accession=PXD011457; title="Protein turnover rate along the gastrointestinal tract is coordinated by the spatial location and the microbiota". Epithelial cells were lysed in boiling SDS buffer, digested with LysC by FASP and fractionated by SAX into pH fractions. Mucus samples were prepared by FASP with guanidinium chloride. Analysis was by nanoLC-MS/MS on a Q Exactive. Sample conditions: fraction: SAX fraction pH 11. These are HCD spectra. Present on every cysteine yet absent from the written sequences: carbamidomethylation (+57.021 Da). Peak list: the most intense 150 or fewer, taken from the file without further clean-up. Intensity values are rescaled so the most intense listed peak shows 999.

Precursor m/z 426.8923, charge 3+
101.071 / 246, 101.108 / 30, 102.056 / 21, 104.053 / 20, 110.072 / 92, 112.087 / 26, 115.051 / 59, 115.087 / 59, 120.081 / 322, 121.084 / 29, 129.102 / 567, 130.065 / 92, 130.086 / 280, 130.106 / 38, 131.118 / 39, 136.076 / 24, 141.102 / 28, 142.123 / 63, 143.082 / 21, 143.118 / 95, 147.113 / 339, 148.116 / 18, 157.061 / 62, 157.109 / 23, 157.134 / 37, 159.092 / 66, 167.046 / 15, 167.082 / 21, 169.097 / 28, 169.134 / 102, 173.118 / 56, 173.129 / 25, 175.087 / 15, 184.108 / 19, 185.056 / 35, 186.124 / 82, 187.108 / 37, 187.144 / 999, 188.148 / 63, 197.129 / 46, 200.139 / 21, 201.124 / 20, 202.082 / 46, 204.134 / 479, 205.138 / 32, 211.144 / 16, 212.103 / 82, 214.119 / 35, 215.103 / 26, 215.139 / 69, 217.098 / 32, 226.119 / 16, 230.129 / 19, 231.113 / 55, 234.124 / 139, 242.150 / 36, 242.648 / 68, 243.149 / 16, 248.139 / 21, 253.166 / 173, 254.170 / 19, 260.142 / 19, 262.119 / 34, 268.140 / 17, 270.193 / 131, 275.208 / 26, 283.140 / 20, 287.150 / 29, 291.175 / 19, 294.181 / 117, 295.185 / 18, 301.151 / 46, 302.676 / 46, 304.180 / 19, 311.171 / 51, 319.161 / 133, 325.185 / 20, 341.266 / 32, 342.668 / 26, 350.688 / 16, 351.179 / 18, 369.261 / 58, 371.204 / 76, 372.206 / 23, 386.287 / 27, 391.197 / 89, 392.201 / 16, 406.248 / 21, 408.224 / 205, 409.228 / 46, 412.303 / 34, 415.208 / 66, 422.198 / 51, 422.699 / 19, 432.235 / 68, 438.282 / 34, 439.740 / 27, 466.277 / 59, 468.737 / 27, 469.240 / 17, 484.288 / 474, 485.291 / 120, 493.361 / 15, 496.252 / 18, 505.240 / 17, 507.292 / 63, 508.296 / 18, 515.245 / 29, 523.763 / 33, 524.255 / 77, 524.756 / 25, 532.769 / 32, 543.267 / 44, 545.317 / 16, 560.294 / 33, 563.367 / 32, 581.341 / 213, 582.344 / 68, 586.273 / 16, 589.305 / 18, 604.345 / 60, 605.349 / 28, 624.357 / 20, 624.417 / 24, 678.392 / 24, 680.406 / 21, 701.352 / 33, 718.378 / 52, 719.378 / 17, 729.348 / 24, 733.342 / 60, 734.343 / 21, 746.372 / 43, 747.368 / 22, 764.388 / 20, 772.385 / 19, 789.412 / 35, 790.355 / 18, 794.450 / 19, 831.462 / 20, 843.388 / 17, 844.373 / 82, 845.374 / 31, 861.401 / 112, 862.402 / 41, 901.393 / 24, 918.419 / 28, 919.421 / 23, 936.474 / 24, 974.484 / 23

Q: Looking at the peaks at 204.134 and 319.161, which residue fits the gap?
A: The difference is 115.027, which corresponds to asparagine (N) with deamidation, residue mass 115.027.

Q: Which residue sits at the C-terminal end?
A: Lysine [K].

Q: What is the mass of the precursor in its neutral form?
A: (m/z − 1.00728) × 3 = 1277.655 Da.

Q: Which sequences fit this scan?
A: TLQFRQWN[Deamidated]GK (confident)

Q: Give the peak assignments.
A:
| m/z | ion |
|---|---|
| 101.071 | immonium Q |
| 101.108 | immonium K |
| 112.087 | immonium R-NH3 |
| 120.081 | immonium F |
| 121.084 | immonium F M+1 |
| 129.102 | y1-H2O |
| 130.086 | y1-NH3 |
| 130.106 | y1-H2O M+1 |
| 147.113 | y1 |
| 148.116 | y1 M+1 |
| 159.092 | immonium W |
| 186.124 | y2-H2O |
| 187.108 | y2-NH3 |
| 187.144 | a2 |
| 188.148 | a2 M+1 |
| 197.129 | b2-H2O |
| 204.134 | y2 |
| 205.138 | y2 M+1 |
| 215.139 | b2 |
| 301.151 | y3-H2O |
| 319.161 | y3 |
| 325.185 | b3-H2O |
| 432.235 | internal-QFR |
| 468.737 | y7 2+ |
| 469.240 | y7 2+ M+1 |
| 505.240 | y4 |
| 524.255 | y8-NH3 2+ |
| 524.756 | y8-NH3 2+ M+1 |
| 532.769 | y8 2+ |
| 545.317 | internal-LQFR |
| 560.294 | internal-QFRQ |
| 586.273 | internal-RQWN[Deamidated] |
| 589.305 | y9 2+ |
| 936.474 | y7 |